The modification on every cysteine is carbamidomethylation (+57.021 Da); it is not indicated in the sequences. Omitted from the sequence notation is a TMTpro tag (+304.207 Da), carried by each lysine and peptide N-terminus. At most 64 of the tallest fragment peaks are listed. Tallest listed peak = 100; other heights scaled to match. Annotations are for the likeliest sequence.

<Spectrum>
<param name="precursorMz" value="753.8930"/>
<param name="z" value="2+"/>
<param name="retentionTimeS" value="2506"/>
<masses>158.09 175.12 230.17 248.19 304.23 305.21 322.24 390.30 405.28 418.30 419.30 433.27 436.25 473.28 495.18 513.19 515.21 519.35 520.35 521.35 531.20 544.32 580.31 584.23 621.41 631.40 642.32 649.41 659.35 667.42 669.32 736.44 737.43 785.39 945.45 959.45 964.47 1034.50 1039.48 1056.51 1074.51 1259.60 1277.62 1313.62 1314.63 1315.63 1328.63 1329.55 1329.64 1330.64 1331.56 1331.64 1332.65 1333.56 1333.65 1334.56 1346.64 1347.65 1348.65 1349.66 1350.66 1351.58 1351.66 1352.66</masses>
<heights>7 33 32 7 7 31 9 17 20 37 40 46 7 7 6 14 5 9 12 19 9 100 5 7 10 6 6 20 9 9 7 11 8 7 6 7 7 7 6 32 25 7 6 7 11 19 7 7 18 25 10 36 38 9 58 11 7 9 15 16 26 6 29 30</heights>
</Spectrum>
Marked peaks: {"175.12": "y1 +R", "473.28": "y4 +LQG", "544.32": "y5 +A", "659.35": "y6 +D", "1074.51": "y10", "433.27": "b1 +Q", "1034.50": "b7", "158.09": "y1-NH3", "642.32": "y6-NH3", "1056.51": "y10-H2O", "945.45": "b6-H2O", "405.28": "a1", "531.20": "internal P(ox)SSQD", "305.21": "tag ion"}
Proposed peptide: QP(ox)SSQDALQGR, probability 0.50
Measured neutral mass: 1505.771 Da

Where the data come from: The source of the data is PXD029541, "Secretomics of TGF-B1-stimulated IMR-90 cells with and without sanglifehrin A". The biological source of the sample is Homo sapiens. Recorded for this sample: strain: IMR-90; material: lung fibroblast culture supernatant (secretome); method: TMT multiplexed, Orbitrap Fusion Lumos; extract: tryptic peptides. Protein cleavage by trypsin.